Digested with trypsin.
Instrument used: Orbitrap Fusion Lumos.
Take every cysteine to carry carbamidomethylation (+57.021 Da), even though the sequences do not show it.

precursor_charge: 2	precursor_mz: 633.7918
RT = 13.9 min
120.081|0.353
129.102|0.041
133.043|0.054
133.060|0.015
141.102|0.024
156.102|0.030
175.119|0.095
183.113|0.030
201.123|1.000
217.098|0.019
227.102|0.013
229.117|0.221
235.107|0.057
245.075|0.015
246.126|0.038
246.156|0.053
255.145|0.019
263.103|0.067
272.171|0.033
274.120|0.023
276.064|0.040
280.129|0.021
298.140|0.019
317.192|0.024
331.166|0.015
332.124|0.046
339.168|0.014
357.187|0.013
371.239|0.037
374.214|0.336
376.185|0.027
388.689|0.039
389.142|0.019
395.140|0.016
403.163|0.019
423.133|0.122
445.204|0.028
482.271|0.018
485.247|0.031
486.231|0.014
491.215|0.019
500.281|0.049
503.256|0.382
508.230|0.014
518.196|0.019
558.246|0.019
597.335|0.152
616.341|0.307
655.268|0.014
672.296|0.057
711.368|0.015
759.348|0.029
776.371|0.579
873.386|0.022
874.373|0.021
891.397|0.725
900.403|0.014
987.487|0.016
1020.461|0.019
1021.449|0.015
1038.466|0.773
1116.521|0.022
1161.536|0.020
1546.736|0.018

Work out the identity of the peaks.
201.123 = a2; 1038.466 = y9; 891.397 = y8; 776.371 = y7; 503.256 = y5; 120.081 = imm(F); 374.214 = y4; 616.341 = y6; 229.117 = b2; 423.133 = internal-FDC; 175.119 = y1; 263.103 = internal-FD; 235.107 = internal-FD-CO; 133.043 = imm(C(cam)); 246.156 = y2; 276.064 = internal-DC; 388.689 = y7^2; 246.126 = internal-CL-CO; 485.247 = y5-H2O; 759.348 = y7-NH3; 376.185 = b3; 317.192 = y3; 274.120 = internal-CL; 873.386 = y8-H2O; 874.373 = y8-NH3; 403.163 = internal-CLE; 491.215 = b4; 1020.461 = y9-H2O; 486.231 = y5-NH3; 357.187 = y4-NH3

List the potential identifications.
DIFDCLEGAAR - 0.99